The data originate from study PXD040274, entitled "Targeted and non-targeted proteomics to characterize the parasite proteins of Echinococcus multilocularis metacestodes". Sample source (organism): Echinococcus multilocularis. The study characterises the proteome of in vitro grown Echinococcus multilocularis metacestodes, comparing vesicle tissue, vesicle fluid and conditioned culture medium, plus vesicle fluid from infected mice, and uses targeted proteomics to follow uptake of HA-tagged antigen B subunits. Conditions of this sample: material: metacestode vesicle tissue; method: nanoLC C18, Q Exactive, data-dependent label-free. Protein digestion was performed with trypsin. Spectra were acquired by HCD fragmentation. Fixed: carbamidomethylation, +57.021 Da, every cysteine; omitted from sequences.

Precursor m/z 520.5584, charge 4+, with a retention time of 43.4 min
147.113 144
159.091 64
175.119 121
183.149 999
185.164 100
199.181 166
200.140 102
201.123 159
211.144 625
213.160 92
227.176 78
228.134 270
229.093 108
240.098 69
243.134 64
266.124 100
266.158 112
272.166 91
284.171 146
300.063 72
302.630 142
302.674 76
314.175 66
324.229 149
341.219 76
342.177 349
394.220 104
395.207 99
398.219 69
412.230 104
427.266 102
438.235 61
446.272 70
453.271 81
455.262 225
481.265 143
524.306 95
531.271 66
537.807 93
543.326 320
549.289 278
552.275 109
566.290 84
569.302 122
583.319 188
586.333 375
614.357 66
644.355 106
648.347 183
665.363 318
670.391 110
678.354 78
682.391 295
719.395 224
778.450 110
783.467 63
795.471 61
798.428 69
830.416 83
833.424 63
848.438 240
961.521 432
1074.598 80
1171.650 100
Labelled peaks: y1 +K 147.11; y2 +H 284.17; y3 +Q 412.23; y4 +H 549.29; y6 +AV 719.40; y7 +E 848.44; y8 +L 961.52; y8^2+ 481.27; y9 +I 1074.60; y9^2+ 537.81; y10 +P 1171.65; y10^2+ 586.33; b2 +IN 228.13; b3 +N 342.18; b4 +I 455.26; b5 +Q 583.32; b6 +V 682.39; b7 +I 795.47; y3-H2O 394.22; y3-NH3 395.21; b4-NH3 438.24; b5-NH3 566.29; b6-NH3 665.36; b7-NH3 778.45; a2 200.14; a4 427.27; int IP-CO 183.15; int VI-CO 185.16; int II-CO 199.18; int IP 211.14; int VI 213.16; int II 227.18; int NN 229.09; int LE 243.13; int HQ 266.12; int IIP 324.23; int IQV 341.22; int PILE 453.27; int PILEA 524.31
Candidate: INNIQVIIPILEAVHQHK
ID confidence: 0.99
Also possible: none in contention
Elemental formula: C95H159N27O25
Error: +2.1 ppm
Protein: Heat shock protein 60 (EmuJ_001190900, A0A068XUP7)
Precursor neutral mass: 2078.204 Da
Order not fixed by the main ion series: I1-N2, A13-V14